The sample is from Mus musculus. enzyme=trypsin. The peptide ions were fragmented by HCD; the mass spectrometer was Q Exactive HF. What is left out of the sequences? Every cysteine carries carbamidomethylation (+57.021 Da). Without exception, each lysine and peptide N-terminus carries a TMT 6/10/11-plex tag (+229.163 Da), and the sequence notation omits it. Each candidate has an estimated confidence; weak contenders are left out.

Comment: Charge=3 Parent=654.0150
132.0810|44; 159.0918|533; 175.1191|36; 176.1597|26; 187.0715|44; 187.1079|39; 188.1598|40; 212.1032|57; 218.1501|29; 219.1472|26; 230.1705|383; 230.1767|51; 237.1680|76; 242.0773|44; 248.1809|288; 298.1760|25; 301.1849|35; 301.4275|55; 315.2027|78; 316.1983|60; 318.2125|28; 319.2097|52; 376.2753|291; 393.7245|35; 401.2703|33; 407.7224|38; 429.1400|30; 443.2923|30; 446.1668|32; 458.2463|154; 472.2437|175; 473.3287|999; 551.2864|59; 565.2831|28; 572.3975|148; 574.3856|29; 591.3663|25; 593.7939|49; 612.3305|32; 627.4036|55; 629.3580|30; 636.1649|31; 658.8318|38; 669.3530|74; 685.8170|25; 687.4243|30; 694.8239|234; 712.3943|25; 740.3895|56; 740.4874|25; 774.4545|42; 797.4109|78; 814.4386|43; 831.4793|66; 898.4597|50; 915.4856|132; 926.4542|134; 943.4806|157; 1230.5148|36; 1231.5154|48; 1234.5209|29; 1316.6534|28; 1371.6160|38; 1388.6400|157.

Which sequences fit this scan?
{"GRGEGAGEWGSDVPK": 0.99}

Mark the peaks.
159.09  immonium W
187.07  internal GE
230.17  intact tag
237.17  y2 2+
376.28  y1
407.72  b7 2+
443.29  b2
446.17  internal WGSD
472.24  b8 2+
473.33  y2
565.28  b9 2+
572.40  y3
593.79  b10 2+
612.33  b4-NH3
629.36  b4
669.35  b5-NH3
685.82  b12-H2O 2+
687.42  y4
694.82  b12 2+
740.39  b6-NH3
774.45  y5
797.41  b7-NH3
814.44  b7
831.48  y6
915.49  a8
926.45  b8-NH3
943.48  b8
1371.62  b12-NH3
1388.64  b12

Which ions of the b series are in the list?
b2, b4, b7, b8, b9, b10 and b12.